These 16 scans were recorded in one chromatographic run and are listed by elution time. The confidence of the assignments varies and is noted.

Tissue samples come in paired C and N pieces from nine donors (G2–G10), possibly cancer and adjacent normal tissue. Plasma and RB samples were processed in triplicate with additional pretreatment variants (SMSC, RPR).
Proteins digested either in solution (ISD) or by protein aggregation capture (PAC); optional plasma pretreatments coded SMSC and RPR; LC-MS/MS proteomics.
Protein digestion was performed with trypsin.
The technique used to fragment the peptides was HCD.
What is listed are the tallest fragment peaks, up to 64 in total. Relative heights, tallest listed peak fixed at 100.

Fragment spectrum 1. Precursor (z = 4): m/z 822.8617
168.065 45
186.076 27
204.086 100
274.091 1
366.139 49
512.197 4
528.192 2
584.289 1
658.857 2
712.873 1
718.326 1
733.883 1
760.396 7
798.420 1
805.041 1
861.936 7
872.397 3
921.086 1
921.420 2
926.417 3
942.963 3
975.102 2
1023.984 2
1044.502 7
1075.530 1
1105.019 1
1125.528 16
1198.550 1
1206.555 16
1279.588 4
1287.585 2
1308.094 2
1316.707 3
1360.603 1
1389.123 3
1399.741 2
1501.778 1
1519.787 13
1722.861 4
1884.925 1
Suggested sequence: KLN(+1971.72)YTLSQGHR
Probability correct: 0.90
PTMs: an N-glycan of composition HexNAc5Hex5Fuc1 on N3
Monoisotopic mass: 3287.4186 Da
Precursor error: -0.3 ppm
What each peak is: y5 = 584.29 | y7 = 798.42 | y9 = 1075.53 | oxonium HexNAc-2H2O = 168.07 | oxonium HexNAc-H2O = 186.08 | oxonium HexNAc = 204.09 | oxonium HexHexNAc = 366.14 | oxonium HexHexNAcFuc = 512.20 | oxonium Hex2HexNAc = 528.19 | Y0++ = 658.86 | Y1++ = 760.40 | Y2++ = 861.94 | Y3++ = 942.96 | Y4++ = 1023.98 | Y5++ = 1105.02 | Y0 = 1316.71 | Y1 = 1519.79 | Y2 = 1722.86 | Y3 = 1884.93

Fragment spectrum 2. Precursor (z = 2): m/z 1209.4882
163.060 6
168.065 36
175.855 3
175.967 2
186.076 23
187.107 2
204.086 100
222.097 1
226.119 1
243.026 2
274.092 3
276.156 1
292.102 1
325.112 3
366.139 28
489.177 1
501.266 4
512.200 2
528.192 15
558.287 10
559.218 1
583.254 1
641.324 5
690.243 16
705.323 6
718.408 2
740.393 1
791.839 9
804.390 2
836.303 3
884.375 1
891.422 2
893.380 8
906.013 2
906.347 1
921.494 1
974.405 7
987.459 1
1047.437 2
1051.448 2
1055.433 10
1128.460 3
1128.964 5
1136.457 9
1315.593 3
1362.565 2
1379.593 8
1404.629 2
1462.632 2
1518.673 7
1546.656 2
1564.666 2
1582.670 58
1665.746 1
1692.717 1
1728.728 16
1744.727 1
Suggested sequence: DVNC(+57.02)SVM(+15.99)GPQEK, glycosylated (about 1038 Da of glycan, composition uncertain)
Probability correct: 0.90
What each peak is: y2 = 276.16 | y4 = 501.27 | y5 = 558.29 | y6 = 705.32 | y7 = 804.39 | y8 = 891.42 | y9 = 1051.45 | y10++ = 583.25 | b4 = 489.18 | y6-CH4SO = 641.32 | y7-CH4SO = 740.39 | y9-CH4SO = 987.46 | a2 = 187.11 | oxonium HexNAc-2H2O = 168.07 | oxonium HexNAc-H2O = 186.08 | oxonium HexNAc = 204.09 | oxonium HexHexNAc = 366.14 | oxonium HexHexNAcFuc = 512.20 | oxonium Hex2HexNAc = 528.19 | Y1++ = 791.84 | Y2++ = 893.38 | Y3++ = 974.41 | Y4++ = 1055.43 | Y5++ = 1136.46 | Y0 = 1379.59 | Y1 = 1582.67 | Y1+Fuc = 1728.73 | internal-PQ = 226.12

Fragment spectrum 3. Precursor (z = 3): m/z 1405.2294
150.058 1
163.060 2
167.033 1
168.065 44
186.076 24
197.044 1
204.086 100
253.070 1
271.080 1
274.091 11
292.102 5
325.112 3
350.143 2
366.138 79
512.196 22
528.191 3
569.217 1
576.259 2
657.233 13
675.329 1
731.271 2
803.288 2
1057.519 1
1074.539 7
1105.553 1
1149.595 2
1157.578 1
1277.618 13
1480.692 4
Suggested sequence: NATLVNEADK with an N-glycan of about 3139 Da, composition not settled
Probability correct: 0.90
What each peak is: y5 = 576.26 | y6 = 675.33 | oxonium HexNAc-2H2O = 168.07 | oxonium HexNAc-H2O = 186.08 | oxonium HexNAc = 204.09 | oxonium NeuAc-H2O = 274.09 | oxonium NeuAc = 292.10 | oxonium HexHexNAc = 366.14 | oxonium HexHexNAcFuc = 512.20 | oxonium Hex2HexNAc = 528.19 | oxonium HexHexNAcNeuAc = 657.23 | Y0 = 1074.54 | Y1 = 1277.62 | Y2 = 1480.69

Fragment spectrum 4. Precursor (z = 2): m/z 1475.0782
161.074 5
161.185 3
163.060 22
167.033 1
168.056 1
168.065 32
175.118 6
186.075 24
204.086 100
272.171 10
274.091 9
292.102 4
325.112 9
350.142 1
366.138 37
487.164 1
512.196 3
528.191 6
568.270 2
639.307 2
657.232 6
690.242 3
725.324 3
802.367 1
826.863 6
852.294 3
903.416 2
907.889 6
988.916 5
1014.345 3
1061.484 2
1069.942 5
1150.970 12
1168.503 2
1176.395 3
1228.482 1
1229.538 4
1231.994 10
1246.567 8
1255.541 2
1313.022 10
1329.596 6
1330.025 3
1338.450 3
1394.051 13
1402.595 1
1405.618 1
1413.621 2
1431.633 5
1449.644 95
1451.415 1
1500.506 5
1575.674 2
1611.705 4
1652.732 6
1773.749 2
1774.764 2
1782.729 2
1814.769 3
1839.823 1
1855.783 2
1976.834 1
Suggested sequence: ANGTTYATYER plus an N-glycan near 1703 Da; its composition is open
Probability correct: 0.90
What each peak is: y1 = 175.12 | y4 = 568.27 | y5 = 639.31 | y6 = 802.37 | y7 = 903.42 | y9 = 1061.48 | oxonium HexNAc-2H2O = 168.07 | oxonium HexNAc-H2O = 186.08 | oxonium HexNAc = 204.09 | oxonium HexHexNAc = 366.14 | oxonium Hex2HexNAc = 528.19 | Y1++ = 725.32 | Y2++ = 826.86 | Y3++ = 907.89 | Y4++ = 988.92 | Y5++ = 1069.94 | Y0 = 1246.57 | Y1 = 1449.64 | Y2 = 1652.73 | Y3 = 1814.77 | Y4 = 1976.83

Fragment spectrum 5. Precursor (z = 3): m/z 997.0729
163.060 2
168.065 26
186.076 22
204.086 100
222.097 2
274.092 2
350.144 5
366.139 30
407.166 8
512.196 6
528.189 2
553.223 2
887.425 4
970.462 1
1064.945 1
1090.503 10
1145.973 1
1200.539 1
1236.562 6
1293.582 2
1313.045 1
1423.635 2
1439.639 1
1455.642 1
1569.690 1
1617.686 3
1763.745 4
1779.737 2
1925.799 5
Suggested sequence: none found

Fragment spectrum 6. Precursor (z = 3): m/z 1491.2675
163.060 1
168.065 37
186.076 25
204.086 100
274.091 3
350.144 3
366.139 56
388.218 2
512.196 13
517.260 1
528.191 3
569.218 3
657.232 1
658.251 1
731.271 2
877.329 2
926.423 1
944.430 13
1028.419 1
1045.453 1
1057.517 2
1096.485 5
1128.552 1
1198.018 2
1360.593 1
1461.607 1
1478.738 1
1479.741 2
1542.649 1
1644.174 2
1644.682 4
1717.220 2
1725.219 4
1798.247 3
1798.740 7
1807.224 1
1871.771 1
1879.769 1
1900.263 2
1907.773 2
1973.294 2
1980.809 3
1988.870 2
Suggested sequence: WNNTGC(+57.02)QALPSQDEGPSK, glycosylated (about 2483 Da of glycan, composition uncertain)
Probability correct: 0.90
What each peak is: y4 = 388.22 | y5 = 517.26 | y9 = 944.43 | y10 = 1057.52 | y11 = 1128.55 | b9 = 1045.45 | y9-H2O = 926.42 | b9-NH3 = 1028.42 | oxonium HexNAc-2H2O = 168.07 | oxonium HexNAc-H2O = 186.08 | oxonium HexNAc = 204.09 | oxonium HexHexNAc = 366.14 | oxonium HexHexNAcFuc = 512.20 | oxonium Hex2HexNAc = 528.19 | Y1++ = 1096.49 | Y2++ = 1198.02 | Y0 = 1988.87

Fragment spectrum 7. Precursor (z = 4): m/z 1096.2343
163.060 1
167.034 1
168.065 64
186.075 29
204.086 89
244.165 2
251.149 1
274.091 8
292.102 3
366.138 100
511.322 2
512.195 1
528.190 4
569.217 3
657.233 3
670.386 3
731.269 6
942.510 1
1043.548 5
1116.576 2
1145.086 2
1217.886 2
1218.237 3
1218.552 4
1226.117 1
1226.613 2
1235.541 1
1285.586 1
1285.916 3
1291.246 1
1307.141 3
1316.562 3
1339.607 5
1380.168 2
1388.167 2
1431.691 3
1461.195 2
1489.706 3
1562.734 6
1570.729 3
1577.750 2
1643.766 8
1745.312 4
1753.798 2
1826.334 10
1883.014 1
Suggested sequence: no peptide assigned

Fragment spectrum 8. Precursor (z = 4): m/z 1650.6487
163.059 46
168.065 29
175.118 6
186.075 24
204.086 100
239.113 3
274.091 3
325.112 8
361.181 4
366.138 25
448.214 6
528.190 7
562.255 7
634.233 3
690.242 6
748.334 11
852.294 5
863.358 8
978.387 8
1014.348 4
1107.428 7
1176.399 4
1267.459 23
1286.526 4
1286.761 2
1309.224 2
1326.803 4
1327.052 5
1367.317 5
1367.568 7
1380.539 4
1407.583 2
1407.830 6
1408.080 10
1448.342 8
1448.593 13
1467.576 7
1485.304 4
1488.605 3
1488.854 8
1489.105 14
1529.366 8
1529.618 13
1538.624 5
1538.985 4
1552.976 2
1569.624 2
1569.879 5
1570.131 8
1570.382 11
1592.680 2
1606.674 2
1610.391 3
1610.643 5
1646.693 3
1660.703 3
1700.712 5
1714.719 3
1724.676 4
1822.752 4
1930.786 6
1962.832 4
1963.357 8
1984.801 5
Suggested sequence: no confident match

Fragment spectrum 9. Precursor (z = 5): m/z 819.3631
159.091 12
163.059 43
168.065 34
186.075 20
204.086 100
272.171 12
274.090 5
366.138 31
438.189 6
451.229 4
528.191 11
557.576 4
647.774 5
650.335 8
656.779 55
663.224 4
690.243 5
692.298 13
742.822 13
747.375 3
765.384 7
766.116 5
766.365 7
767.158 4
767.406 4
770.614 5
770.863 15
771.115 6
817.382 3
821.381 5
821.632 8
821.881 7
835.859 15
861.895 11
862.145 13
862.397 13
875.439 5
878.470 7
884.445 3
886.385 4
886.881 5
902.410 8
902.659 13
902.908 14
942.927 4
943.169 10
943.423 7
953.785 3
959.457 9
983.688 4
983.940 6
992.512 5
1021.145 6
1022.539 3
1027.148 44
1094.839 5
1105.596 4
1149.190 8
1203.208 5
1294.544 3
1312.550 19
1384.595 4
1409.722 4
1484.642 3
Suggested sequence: AEIHGGSLIN(+1216.42)LTWTAPGDDYDHGTAHK
Probability correct: 0.90
PTMs: an N-glycan of composition HexNAc2Hex5 on N10
Monoisotopic mass: 4091.7754 Da
Precursor error: +0.9 ppm
What each peak is: y6 = 650.34 | y12 = 1312.55 | y12++ = 656.78 | y12+++ = 438.19 | y13++ = 692.30 | y14 = 1484.64 | y14++ = 742.82 | y15++ = 835.86 | y15+++ = 557.58 | y16++ = 886.39 | y17++ = 942.93 | b4 = 451.23 | b8 = 765.38 | b9 = 878.47 | b10 = 992.51 | b11 = 1105.60 | y12-H2O = 1294.54 | y12-H2O++ = 647.77 | b8-H2O = 747.38 | oxonium HexNAc-2H2O = 168.07 | oxonium HexNAc-H2O = 186.08 | oxonium HexNAc = 204.09 | oxonium HexHexNAc = 366.14 | oxonium Hex2HexNAc = 528.19 | Y1++++ = 770.61 | Y2++++ = 821.38 | Y3++++ = 861.90 | Y4++++ = 902.41 | Y0+++ = 959.46 | Y1+++ = 1027.15 | Y2+++ = 1094.84 | internal-PGDDYD = 663.22 | W immonium = 159.09 | Y1++++ isotope = 770.86 | Y1++++ 2nd isotope = 771.12 | Y2++++ isotope = 821.63 | Y2++++ 2nd isotope = 821.88 | Y3++++ isotope = 862.15 | Y3++++ 2nd isotope = 862.40 | y16++ isotope = 886.88 | Y4++++ isotope = 902.66 | Y4++++ 2nd isotope = 902.91 | y17++ isotope = 943.42

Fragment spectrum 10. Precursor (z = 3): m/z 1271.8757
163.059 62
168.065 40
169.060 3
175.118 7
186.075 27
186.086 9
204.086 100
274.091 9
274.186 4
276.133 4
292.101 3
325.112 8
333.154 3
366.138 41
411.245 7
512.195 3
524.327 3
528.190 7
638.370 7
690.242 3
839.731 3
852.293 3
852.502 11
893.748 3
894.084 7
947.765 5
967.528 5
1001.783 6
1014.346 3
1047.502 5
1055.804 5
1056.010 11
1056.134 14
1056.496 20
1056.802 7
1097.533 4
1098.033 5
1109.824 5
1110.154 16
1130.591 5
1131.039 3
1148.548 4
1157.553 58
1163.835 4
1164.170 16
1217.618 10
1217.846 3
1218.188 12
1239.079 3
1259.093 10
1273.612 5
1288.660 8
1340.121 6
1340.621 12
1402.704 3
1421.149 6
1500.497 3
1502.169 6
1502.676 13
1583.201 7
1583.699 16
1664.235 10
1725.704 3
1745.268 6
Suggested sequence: GQFQTFNASYDTINLHVR carrying about 1703 Da of N-glycan of unsettled composition
Probability correct: 0.90
What each peak is: y1 = 175.12 | y2 = 274.19 | y3 = 411.25 | y4 = 524.33 | y5 = 638.37 | y7 = 852.50 | y8 = 967.53 | y9 = 1130.59 | y10 = 1217.62 | y11 = 1288.66 | y12 = 1402.70 | b2 = 186.09 | b3 = 333.15 | b2-NH3 = 169.06 | oxonium HexNAc-2H2O = 168.07 | oxonium HexNAc-H2O = 186.08 | oxonium HexNAc = 204.09 | oxonium HexHexNAc = 366.14 | oxonium Hex2HexNAc = 528.19 | Y2+++ = 839.73 | Y3+++ = 893.75 | Y4+++ = 947.77 | Y5+++ = 1001.78 | Y0++ = 1056.01 | Y1++ = 1157.55 | Y2++ = 1259.09 | Y3++ = 1340.12 | Y4++ = 1421.15 | Y5++ = 1502.17 | internal-QF = 276.13 | Y3+++ isotope = 894.08 | Y3++ isotope = 1340.62 | Y5++ isotope = 1502.68

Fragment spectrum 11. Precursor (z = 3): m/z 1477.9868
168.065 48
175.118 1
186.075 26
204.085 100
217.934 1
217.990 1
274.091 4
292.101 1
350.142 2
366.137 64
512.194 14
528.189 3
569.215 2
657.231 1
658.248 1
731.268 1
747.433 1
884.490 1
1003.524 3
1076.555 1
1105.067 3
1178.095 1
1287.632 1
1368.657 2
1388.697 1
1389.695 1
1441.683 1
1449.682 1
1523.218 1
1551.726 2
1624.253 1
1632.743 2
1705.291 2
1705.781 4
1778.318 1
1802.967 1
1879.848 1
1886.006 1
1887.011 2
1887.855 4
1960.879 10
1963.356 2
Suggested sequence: SVTLQIYN(+2627.95)HSLTLSAR selected as M+1
Probability correct: 0.90
PTMs: an N-glycan of composition HexNAc6Hex6Fuc1NeuAc1 on N8
Monoisotopic mass: 4429.9152 Da
What each peak is: y1 = 175.12 | y7 = 747.43 | y8 = 884.49 | oxonium HexNAc-2H2O = 168.07 | oxonium HexNAc-H2O = 186.08 | oxonium HexNAc = 204.09 | oxonium NeuAc-H2O = 274.09 | oxonium NeuAc = 292.10 | oxonium HexHexNAc = 366.14 | oxonium HexHexNAcFuc = 512.19 | oxonium Hex2HexNAc = 528.19 | oxonium HexHexNAcNeuAc = 657.23 | Y1++ = 1003.52 | Y1+Fuc++ = 1076.56 | Y2++ = 1105.07 | Y2+Fuc++ = 1178.10 | Y0 = 1802.97

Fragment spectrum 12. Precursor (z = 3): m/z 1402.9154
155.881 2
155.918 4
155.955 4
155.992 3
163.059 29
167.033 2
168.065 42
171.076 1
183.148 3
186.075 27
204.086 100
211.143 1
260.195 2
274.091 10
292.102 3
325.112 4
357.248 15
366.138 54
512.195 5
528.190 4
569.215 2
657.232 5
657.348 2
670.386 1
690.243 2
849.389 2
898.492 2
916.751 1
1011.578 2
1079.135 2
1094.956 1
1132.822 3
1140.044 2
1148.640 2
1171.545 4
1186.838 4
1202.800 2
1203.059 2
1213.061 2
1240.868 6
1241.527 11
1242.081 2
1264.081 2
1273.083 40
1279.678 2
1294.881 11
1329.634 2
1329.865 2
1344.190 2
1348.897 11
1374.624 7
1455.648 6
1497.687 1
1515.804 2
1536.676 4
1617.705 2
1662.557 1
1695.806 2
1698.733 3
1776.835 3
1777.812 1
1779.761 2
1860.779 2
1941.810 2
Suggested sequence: YGNM(+15.99)TEDHVMHLLQNADPLK carrying about 1865 Da of N-glycan of unsettled composition
Probability correct: 0.90
What each peak is: y2 = 260.20 | y3 = 357.25 | y6 = 657.35 | y8 = 898.49 | y9 = 1011.58 | y10 = 1148.64 | y11 = 1279.68 | y13 = 1515.80 | oxonium HexNAc-2H2O = 168.07 | oxonium HexNAc-H2O = 186.08 | oxonium HexNAc = 204.09 | oxonium HexHexNAc = 366.14 | oxonium Hex2HexNAc = 528.19 | Y2+++ = 916.75 | Y0++ = 1171.55 | Y1++ = 1273.08 | Y2++ = 1374.62 | Y3++ = 1455.65 | Y4++ = 1536.68 | Y5++ = 1617.71 | internal-PL-CO = 183.15 | internal-PL = 211.14

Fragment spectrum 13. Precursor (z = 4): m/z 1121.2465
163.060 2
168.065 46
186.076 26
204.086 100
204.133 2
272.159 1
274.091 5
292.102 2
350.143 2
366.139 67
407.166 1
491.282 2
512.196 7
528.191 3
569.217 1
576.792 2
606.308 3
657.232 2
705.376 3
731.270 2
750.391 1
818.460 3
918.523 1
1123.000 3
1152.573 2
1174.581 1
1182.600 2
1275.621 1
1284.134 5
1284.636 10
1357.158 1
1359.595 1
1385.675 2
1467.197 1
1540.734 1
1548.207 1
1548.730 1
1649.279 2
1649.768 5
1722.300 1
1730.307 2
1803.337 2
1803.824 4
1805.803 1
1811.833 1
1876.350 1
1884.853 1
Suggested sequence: not identified

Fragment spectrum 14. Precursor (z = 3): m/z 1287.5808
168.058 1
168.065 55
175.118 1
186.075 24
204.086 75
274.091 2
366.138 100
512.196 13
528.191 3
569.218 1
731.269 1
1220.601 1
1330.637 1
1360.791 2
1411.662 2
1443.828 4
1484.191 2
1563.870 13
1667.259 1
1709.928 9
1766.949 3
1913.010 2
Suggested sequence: unassigned

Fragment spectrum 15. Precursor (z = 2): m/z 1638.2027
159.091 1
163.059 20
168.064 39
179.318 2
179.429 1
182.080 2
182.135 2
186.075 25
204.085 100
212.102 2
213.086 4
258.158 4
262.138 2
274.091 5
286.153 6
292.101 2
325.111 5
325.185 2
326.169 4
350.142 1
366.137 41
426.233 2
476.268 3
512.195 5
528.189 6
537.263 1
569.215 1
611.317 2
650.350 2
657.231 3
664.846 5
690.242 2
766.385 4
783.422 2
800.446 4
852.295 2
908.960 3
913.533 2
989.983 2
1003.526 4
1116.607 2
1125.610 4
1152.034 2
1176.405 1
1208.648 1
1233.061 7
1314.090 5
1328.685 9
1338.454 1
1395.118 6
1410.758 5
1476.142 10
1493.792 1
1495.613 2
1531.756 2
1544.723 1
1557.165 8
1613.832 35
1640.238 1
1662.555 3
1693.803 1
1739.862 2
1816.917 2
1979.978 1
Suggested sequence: VWPDLPNITIDK carrying about 1865 Da of N-glycan of unsettled composition
Probability correct: 0.90
What each peak is: y2 = 262.14 | y4 = 476.27 | y7 = 800.45 | y8 = 913.53 | y10 = 1125.61 | b2 = 286.15 | b5 = 611.32 | y7-NH3 = 783.42 | a2 = 258.16 | oxonium HexNAc-2H2O = 168.06 | oxonium HexNAc-H2O = 186.08 | oxonium HexNAc = 204.09 | oxonium HexHexNAc = 366.14 | oxonium Hex2HexNAc = 528.19 | Y2++ = 908.96 | Y3++ = 989.98 | Y5++ = 1152.03 | Y0 = 1410.76 | Y1 = 1613.83 | Y2 = 1816.92 | internal-PN = 212.10 | internal-PD = 213.09 | internal-LPN = 325.19 | internal-PDL = 326.17 | internal-PNIT = 426.23 | internal-PDLPN = 537.26 | internal-PDLPNI = 650.35 | W immonium = 159.09

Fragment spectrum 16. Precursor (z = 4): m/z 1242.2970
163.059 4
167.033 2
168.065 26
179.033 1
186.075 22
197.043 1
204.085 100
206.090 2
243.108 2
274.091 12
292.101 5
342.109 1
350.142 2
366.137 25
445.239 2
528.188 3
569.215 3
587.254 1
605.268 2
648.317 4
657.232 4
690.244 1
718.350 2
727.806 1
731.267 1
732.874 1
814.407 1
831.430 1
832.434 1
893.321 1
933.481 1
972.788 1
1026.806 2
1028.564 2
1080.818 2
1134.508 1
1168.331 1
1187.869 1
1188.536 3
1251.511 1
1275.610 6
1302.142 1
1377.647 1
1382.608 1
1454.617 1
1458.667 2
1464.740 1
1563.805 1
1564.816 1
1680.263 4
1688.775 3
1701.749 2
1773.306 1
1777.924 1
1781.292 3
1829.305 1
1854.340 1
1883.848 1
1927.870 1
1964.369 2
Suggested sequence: NQNTFLLTTFANVVNVC(+57.02)GNPNMTC(+57.02)PSNK, glycosylated (about 1810 Da of glycan, composition uncertain), taking the precursor as the M+1 isotope peak
Probability correct: 0.90
What each peak is: y4 = 445.24 | b2 = 243.11 | b5 = 605.27 | b6 = 718.35 | b7 = 831.43 | b13 = 1464.74 | b14 = 1563.81 | b5-H2O = 587.25 | b7-NH3 = 814.41 | oxonium HexNAc-2H2O = 168.07 | oxonium HexNAc-H2O = 186.08 | oxonium HexNAc = 204.09 | oxonium HexHexNAc = 366.14 | oxonium Hex2HexNAc = 528.19 | Y2+++ = 1187.87 | Y2++ = 1781.29 | Y2+Fuc++ = 1854.34 | b7 isotope = 832.43 | b14 isotope = 1564.82